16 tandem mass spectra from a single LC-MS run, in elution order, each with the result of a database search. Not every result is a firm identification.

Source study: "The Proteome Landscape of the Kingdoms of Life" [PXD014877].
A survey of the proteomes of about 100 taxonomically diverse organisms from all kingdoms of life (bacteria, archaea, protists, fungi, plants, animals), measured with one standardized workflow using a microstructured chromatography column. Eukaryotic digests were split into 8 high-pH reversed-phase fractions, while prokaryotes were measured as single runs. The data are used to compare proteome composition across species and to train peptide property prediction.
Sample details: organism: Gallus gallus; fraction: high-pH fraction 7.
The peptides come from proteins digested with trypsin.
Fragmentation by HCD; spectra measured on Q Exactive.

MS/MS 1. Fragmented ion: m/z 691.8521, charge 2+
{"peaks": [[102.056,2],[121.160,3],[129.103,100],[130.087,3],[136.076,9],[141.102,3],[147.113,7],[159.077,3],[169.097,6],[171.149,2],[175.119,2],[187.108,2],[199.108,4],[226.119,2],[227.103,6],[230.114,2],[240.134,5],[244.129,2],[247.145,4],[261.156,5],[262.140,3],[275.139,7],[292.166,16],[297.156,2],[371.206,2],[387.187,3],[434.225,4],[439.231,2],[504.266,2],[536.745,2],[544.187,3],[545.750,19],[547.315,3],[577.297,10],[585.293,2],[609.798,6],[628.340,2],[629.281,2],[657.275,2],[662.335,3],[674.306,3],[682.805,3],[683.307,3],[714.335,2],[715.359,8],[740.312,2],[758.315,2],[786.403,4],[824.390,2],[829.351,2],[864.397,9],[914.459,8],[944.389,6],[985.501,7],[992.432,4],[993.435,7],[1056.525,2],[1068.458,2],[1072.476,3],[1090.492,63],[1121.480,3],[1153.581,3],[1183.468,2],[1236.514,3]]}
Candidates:
1. SAAPAAGAAPAAAEEK [fairly confident]
Chemical formula: C58H95N17O22; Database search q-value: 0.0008; Species: Gallus gallus; Precursor neutral mass: 1381.690 Da
Marked peaks:
129.103  y1-H2O
577.297  y13++
914.459  y10
715.359  y7
985.501  y11
147.113  y1
786.403  y8
130.087  y1-NH3
159.077  b2
1153.581  y13
387.187  y3-H2O
102.056  imm. E
1056.525  y12
230.114  b3

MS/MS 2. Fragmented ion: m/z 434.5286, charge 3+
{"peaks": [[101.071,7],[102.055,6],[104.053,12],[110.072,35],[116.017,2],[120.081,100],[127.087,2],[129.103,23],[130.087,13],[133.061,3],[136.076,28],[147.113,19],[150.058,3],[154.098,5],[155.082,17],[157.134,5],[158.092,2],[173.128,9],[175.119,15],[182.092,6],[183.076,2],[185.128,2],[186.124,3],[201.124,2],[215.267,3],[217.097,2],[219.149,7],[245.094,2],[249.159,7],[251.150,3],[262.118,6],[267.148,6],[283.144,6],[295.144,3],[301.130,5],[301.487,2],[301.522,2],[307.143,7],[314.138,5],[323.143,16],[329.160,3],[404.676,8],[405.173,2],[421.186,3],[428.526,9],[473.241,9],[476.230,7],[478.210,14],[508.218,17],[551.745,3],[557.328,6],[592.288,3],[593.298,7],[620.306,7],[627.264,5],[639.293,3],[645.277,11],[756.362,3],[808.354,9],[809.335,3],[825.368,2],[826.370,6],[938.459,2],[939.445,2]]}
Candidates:
1. QAFFYHSNC(cam)K [confident]
Chemical formula: C59H80N16O16S; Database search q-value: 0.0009; Precursor neutral mass: 1300.564 Da
Marked peaks:
120.081  imm. F
110.072  imm. H
136.076  imm. Y
129.103  y1-H2O
147.113  y1
508.218  y4
323.143  y5++
478.210  y7++
130.087  y1-NH3
645.277  y5
808.354  y6
428.526  precursor-H2O+++
404.676  y6++
476.230  b4-H2O
101.071  a1
307.143  y2
267.148  internal FF-CO
182.092  b2-H2O
314.138  y5-H2O++
301.130  internal YH
627.264  y5-H2O
551.745  y8++
421.186  y3
329.160  b3-H2O
639.293  b5-H2O
295.144  internal FF
183.076  b2-NH3

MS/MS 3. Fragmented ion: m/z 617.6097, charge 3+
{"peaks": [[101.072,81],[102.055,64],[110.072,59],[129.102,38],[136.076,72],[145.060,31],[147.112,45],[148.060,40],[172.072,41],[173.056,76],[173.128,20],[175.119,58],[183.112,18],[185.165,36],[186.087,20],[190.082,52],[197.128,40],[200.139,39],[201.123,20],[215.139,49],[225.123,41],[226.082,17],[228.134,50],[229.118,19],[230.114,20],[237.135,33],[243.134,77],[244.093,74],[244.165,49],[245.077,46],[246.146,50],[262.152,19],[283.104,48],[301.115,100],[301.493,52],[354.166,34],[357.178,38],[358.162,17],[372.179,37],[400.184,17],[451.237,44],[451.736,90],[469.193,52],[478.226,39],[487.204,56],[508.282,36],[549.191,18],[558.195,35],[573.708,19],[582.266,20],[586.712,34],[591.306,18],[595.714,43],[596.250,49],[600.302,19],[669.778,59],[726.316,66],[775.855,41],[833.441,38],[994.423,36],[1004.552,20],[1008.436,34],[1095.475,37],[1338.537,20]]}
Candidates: unidentified
Precursor neutral mass: 1849.807 Da

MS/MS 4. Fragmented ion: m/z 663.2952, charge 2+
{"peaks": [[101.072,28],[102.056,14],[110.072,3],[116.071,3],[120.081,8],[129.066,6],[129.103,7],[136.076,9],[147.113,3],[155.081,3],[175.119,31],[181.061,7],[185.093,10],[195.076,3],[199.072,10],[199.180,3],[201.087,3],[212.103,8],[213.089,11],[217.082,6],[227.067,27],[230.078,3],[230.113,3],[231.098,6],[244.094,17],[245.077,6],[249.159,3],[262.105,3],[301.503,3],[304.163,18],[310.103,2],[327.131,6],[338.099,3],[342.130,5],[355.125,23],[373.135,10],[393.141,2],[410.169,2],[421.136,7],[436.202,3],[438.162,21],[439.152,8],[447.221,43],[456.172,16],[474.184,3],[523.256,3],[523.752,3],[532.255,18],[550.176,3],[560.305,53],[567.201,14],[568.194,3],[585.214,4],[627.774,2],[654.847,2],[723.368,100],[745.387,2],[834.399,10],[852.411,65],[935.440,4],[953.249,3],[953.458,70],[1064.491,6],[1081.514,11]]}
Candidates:
1. EDQTEYLE(me)ER [tentative]
2. EDQTEYIE(me)ER [tentative]
Precursor neutral mass: 1324.576 Da
Marked peaks (top candidate):
723.368  y5
953.458  y7
852.411  y6
560.305  y4
447.221  y3
175.119  y1
101.072  imm. Q
227.067  b2-H2O
355.125  b3-H2O
304.163  y2
532.255  y8-H2O++
244.094  internal DQ
456.172  b4-H2O
102.056  a1
1081.514  y8
213.089  internal TE-H2O
834.399  y6-H2O
373.135  b3
136.076  imm. Y
212.103  internal QT-H2O
217.082  a2
1064.491  y8-NH3
231.098  internal TE
245.077  b2
585.214  b5-H2O
935.440  y7-H2O
230.113  internal QT
474.184  b4

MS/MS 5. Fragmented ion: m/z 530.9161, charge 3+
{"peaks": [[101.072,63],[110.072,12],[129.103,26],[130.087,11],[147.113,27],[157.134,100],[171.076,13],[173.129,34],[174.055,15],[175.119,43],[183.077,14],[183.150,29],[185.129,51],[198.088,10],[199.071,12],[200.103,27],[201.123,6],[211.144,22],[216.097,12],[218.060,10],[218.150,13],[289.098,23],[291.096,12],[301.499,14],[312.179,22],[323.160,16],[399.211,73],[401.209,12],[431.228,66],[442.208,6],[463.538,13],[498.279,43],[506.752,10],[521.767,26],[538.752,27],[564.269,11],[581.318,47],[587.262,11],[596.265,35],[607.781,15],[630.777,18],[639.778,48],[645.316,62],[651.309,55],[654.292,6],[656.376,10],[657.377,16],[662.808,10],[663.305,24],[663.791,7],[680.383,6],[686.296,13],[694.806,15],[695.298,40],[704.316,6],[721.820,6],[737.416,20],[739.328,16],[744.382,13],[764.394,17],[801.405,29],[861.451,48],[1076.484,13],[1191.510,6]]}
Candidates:
1. MAQTNGWGVM(ox)VSHR picked at isotope +1 [confident]
Chemical formula: C66H104N22O20S2; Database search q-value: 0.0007; Species: Danio rerio; Precursor neutral mass: 1589.726 Da (M+1 peak)
Marked peaks:
399.211  y3
101.072  imm. Q
645.316  y5
581.318  y5-CH4SO
498.279  y4
175.119  y1
801.405  y7
312.179  y2
323.160  y5++
744.382  y6
110.072  imm. H
401.209  y7++
680.383  y6-CH4SO

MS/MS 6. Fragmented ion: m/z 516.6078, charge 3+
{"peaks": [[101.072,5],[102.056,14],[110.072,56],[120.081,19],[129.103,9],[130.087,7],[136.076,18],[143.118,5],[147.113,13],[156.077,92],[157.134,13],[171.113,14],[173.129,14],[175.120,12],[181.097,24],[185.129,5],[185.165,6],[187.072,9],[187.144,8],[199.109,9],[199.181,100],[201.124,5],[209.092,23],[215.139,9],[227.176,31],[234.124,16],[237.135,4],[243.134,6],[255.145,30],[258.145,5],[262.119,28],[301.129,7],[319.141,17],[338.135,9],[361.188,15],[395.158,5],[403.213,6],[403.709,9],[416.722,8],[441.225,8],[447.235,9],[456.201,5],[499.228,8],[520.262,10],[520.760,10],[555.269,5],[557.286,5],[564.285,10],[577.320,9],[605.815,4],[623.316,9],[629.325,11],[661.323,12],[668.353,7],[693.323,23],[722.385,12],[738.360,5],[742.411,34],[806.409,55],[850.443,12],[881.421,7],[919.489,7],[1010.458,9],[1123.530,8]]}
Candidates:
1. IIPTLEE(me)YQHYK [leaning]
2. IIPTLE(me)EYQHYK [doubtful]
Precursor neutral mass: 1546.802 Da
Marked peaks (top candidate):
199.181  a2
110.072  imm. H
227.176  b2
136.076  imm. Y
102.056  imm. E
147.113  y1
661.323  y10++
1010.458  y7
447.235  y3
129.103  y1-H2O
1123.530  y8
881.421  y6
130.087  y1-NH3
557.286  y4-H2O
101.072  imm. Q
738.360  y5

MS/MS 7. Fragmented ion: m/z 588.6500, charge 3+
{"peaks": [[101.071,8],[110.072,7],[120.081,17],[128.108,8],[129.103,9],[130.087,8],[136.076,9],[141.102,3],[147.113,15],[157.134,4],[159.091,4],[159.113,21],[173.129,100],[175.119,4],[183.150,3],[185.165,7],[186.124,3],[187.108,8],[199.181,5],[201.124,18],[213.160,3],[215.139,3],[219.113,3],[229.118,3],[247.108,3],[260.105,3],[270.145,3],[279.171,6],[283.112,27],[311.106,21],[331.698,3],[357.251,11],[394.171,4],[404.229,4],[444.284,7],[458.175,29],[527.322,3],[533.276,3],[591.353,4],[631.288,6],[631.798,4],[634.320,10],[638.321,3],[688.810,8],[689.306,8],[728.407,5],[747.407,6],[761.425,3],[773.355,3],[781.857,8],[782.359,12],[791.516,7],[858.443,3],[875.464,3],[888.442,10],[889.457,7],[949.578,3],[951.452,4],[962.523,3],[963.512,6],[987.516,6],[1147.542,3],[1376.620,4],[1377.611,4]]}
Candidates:
1. (cam)-IEKVYAQQLTEWAK [doubtful]
2. IEK(cam)VYAQQLTEWAK [doubtful]
Precursor neutral mass: 1762.928 Da
Marked peaks (top candidate):
201.124  y2-NH3
147.113  y1
634.320  y5
136.076  imm. Y
129.103  y1-H2O
101.071  imm. Q
130.087  y1-NH3
747.407  y6
404.229  y3
159.091  imm. W
527.322  b4
761.425  b6
875.464  y7
533.276  y4
858.443  y7-NH3

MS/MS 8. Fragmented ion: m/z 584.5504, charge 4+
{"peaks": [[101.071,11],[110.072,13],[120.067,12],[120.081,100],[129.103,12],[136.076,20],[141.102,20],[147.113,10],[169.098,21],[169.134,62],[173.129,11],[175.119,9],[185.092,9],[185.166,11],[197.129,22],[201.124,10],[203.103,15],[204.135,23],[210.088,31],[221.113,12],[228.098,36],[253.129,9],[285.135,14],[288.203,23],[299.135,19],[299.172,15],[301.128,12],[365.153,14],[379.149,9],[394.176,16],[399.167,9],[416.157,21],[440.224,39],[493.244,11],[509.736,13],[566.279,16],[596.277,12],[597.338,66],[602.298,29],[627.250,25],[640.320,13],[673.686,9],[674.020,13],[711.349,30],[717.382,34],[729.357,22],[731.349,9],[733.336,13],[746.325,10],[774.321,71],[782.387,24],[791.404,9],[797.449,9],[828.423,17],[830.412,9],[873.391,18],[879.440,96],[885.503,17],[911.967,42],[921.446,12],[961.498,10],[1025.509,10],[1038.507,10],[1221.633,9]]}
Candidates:
1. GSTAPVGGGAFPK(cam)IHAVEPWDGK [doubtful]
Precursor neutral mass: 2334.172 Da
Marked peaks:
120.081  imm. F
911.967  y17++
228.098  b3-H2O
717.382  y12++
711.349  b21+++
602.298  y5
782.387  y13-NH3++
204.135  y2
299.135  b4-H2O
110.072  imm. H
674.020  y19+++ iso1
129.103  y1-H2O
147.113  y1
961.498  y18++
1038.507  y9
830.412  y7
731.349  y6
399.167  internal PWD
673.686  y19+++

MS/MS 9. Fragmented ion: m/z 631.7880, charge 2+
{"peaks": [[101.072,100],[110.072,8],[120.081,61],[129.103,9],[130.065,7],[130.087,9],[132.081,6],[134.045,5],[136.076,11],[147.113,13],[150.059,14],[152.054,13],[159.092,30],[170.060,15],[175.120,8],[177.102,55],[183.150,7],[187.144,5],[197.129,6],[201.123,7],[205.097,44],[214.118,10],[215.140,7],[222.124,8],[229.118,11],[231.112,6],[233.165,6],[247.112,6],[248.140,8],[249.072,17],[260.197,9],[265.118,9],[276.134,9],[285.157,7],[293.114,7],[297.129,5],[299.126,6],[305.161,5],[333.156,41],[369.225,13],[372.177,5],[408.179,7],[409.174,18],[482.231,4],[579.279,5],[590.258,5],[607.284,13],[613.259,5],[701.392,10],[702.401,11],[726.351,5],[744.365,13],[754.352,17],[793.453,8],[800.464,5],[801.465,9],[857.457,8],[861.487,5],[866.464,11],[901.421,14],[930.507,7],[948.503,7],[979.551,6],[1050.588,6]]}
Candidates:
1. K(cam)SGNYFFLDD [tentative]
2. (cam)-KSGNYFFLDD [doubtful]
Precursor neutral mass: 1261.561 Da
Marked peaks (top candidate):
120.081  imm. F
754.352  b6
249.072  y2
901.421  b7
607.284  b5
136.076  imm. Y
134.045  y1
590.258  b5-NH3

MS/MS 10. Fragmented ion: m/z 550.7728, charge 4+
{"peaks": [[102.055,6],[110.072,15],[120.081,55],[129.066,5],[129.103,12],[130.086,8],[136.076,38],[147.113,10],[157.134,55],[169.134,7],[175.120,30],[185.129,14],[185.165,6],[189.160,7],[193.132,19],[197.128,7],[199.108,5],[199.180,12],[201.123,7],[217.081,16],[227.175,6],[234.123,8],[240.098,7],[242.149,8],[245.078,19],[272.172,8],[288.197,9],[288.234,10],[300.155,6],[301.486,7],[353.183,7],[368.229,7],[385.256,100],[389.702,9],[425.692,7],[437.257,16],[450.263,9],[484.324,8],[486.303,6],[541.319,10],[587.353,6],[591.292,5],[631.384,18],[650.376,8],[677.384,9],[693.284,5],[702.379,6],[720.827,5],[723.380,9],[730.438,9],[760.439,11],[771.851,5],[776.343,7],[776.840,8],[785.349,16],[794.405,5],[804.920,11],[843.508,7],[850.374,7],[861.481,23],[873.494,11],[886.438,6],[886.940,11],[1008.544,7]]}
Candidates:
1. ALDEYYDK(cam)HFTEFVPLR [tentative]
2. ALDEYYDKH(cam)FTEFVPLR [doubtful]
Precursor neutral mass: 2199.062 Da
Marked peaks (top candidate):
385.256  y3
157.134  a2
120.081  imm. F
136.076  imm. Y
175.120  y1
861.481  y7
193.132  y3++
245.078  internal DE
631.384  y5
217.081  internal DE-CO
785.349  b12++
110.072  imm. H
185.129  b2
804.920  y12++
886.940  y13++ iso1
760.439  y6
723.380  y11++
484.324  y4
776.840  b12-NH3++
368.229  y3-NH3
1008.544  y8
169.134  internal VP-CO
197.128  internal VP
850.374  b13-NH3++
776.343  b12-H2O++
300.155  b3
886.438  y13++
102.055  imm. E
720.827  b11++
591.292  y13+++

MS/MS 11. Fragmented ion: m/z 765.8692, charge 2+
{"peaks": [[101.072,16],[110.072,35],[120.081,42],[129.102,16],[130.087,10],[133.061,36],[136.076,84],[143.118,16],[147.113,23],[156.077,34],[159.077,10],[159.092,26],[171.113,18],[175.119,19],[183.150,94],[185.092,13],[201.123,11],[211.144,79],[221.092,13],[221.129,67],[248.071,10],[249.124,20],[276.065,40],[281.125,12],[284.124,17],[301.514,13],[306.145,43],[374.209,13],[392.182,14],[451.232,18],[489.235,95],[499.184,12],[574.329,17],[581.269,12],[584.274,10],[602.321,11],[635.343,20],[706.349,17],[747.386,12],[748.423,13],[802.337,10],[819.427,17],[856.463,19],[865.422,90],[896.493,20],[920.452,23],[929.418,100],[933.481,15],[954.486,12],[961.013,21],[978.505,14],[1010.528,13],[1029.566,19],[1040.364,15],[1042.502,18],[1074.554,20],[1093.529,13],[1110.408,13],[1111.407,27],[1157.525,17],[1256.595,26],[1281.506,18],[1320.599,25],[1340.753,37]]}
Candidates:
1. PLYDIPYM(ox)FEAR [leaning]
Precursor neutral mass: 1529.724 Da
Marked peaks:
929.418  y7
489.235  b4
183.150  a2
865.422  y7-CH4SO
136.076  imm. Y
211.144  b2
120.081  imm. F
1256.595  y10-CH4SO
1320.599  y10
175.119  y1
1042.502  y8
1157.525  y9
392.182  internal LYD
978.505  y8-CH4SO
374.209  b3
1093.529  y9-CH4SO
602.321  b5

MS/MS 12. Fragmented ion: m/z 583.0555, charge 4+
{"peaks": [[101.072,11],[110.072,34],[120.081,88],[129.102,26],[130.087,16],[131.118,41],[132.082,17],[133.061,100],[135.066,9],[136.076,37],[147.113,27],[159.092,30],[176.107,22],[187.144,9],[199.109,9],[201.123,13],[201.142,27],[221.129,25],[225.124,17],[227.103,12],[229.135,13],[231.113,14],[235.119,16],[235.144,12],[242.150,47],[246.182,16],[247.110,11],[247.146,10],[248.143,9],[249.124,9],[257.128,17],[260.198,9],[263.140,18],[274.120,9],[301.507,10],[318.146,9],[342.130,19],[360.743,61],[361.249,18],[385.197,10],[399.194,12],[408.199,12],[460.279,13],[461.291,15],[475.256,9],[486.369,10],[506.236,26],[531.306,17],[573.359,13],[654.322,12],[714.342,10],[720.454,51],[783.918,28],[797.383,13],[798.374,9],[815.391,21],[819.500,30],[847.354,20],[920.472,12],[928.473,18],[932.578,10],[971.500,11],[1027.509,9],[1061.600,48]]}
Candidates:
1. IQFTSWPDHGVPEDPHLLLK [fairly confident]
Chemical formula: C109H161N27O30; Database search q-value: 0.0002; Precursor neutral mass: 2328.193 Da
Marked peaks:
120.081  imm. F
360.743  y6++
1061.600  y9
242.150  b2
110.072  imm. H
159.092  imm. W
783.918  y14++
147.113  y1
129.102  y1-H2O
506.236  internal PDHGV
342.130  internal PED
531.306  y9++
225.124  b2-NH3
130.087  y1-NH3
461.291  internal PHLL
920.472  y16++
101.072  imm. Q
486.369  y4
187.144  y3++
260.198  y2

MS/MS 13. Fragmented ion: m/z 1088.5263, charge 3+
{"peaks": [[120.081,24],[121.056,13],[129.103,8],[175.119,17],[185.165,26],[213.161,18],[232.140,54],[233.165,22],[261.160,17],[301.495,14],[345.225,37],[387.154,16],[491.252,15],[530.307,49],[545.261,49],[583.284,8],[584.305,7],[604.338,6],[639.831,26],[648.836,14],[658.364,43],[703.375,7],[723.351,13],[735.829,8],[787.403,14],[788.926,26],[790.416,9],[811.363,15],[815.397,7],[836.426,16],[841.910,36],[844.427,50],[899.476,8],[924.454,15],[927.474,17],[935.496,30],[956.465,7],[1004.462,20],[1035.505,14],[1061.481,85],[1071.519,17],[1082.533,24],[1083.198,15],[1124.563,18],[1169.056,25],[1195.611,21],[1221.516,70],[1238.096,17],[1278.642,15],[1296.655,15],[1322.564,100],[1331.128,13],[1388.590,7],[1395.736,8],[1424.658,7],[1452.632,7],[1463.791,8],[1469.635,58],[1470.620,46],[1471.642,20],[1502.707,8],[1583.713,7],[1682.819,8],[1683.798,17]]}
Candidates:
1. FITEIWHPNVDKN(deam)GDVC(cam)ISILHEPGEDK [leaning]
Precursor neutral mass: 3262.557 Da
Marked peaks:
545.261  y5
1169.056  y21++
120.081  imm. F
1082.533  precursor-H2O+++
233.165  a2
1124.563  y10
261.160  b2
927.474  b7
811.363  y7
924.454  y8
491.252  b4
790.416  b6
129.103  y1-H2O
899.476  a7
956.465  y17++
604.338  b5

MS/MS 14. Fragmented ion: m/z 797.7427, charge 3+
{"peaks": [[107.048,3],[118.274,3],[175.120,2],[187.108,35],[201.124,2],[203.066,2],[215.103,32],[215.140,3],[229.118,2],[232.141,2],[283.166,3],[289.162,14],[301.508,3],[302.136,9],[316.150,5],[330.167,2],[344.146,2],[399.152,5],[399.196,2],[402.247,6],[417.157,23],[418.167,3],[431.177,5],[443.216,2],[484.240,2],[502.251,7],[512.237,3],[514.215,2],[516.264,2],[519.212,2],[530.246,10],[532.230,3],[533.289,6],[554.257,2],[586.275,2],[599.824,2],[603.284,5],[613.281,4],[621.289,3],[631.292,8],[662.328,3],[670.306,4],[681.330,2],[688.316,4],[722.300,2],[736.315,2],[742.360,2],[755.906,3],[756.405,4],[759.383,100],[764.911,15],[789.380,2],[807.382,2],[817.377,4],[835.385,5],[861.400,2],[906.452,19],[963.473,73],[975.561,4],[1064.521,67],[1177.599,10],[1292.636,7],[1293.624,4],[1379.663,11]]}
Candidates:
1. DAGLPVSRDVSDLTGFPEMLGGR picked at isotope +2 [fairly confident]
Chemical formula: C102H165N29O35S; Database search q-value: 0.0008; Species: Gallus gallus; Precursor neutral mass: 2390.206 Da (M+2 peak)
Marked peaks:
759.383  y7
963.473  y9
1064.521  y10
187.108  internal VS
215.103  internal DV
906.452  y8
289.162  y3
1379.663  y13
1177.599  y11
302.136  internal DVS
1292.636  y12
533.289  y5
402.247  y4
316.150  internal SDL
662.328  y6
215.140  internal LT
203.066  internal SD
175.120  y1
229.118  internal DL
516.264  y5-NH3
681.330  y13-H2O++
330.167  internal DLT
232.141  y2
201.124  internal DL-CO

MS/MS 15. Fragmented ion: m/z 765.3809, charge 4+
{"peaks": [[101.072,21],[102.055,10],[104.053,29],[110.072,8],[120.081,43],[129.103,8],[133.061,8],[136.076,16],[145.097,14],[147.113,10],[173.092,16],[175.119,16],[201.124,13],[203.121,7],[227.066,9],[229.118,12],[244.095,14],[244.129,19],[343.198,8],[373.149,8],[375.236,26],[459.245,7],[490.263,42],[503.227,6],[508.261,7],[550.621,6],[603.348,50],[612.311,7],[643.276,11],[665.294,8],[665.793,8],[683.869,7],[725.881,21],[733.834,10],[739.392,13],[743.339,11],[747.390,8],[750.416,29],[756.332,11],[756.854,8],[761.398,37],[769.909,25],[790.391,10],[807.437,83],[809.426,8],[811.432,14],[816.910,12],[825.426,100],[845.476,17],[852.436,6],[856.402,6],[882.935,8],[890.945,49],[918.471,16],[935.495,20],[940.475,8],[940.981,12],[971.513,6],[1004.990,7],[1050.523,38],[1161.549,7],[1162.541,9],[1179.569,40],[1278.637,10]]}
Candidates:
1. TAAVC(cam)VAK(cam)LHDINAQMVEDQGFLDSLR [tentative]
2. TAAVC(cam)VAKLH(cam)DINAQMVEDQGFLDSLR [doubtful]
Precursor neutral mass: 3057.494 Da
Marked peaks (top candidate):
825.426  b15++
807.437  y7
603.348  y5
890.945  b16++
120.081  imm. F
490.263  y4
1179.569  y10
1050.523  y9
761.398  b14++
104.053  imm. M
750.416  y6
375.236  y3
725.881  b13++
101.072  imm. Q
935.495  y8
244.129  b3
173.092  b2
175.119  y1
918.471  y8-NH3
145.097  a2
244.095  internal DQ
201.124  internal SL
816.910  b15-NH3++
229.118  internal DI
940.981  b17++ iso1
1278.637  y11
102.055  imm. E
1162.541  y10-NH3
110.072  imm. H
343.198  b4
940.475  b17++
459.245  y8-H2O++
1161.549  y10-H2O
612.311  b11++
503.227  b5
550.621  b15+++

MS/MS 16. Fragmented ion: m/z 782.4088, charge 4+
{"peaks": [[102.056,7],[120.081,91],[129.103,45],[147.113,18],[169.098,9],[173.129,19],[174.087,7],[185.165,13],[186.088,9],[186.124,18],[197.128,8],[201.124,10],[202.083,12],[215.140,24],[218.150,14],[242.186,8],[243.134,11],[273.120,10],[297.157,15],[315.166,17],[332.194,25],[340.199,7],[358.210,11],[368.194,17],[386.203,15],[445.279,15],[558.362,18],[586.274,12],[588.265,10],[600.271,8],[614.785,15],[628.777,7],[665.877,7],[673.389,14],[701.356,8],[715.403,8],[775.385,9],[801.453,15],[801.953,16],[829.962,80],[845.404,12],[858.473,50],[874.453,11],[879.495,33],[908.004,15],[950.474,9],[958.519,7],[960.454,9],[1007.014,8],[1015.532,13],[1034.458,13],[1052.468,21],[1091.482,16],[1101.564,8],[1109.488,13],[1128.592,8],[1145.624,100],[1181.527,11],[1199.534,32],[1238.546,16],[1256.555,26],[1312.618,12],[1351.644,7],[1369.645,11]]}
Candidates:
1. ELASQHDVDGFLVGGASLK(cam)PEFVDIINAK [tentative]
2. ELASQH(cam)DVDGFLVGGASLKPEFVDIINAK [doubtful]
Precursor neutral mass: 3125.606 Da
Marked peaks (top candidate):
1145.624  y10
120.081  imm. F
829.962  y15++
858.473  y16++
129.103  y1-H2O
1199.534  b11
332.194  y3
215.140  a2
1052.468  b10
147.113  y1
558.362  y5
315.166  y3-NH3
801.953  y14++ iso1
445.279  y4
801.453  y14++
908.004  y17++
218.150  y2
673.389  y6
1034.458  b10-H2O
1312.618  b12
243.134  b2
1181.527  b11-H2O
201.124  y2-NH3
588.265  internal PEFVD
273.120  internal GGAS
186.088  internal NA
701.356  internal PEFVDI
1128.592  y10-NH3
600.271  b11++
102.056  a1
665.877  y11++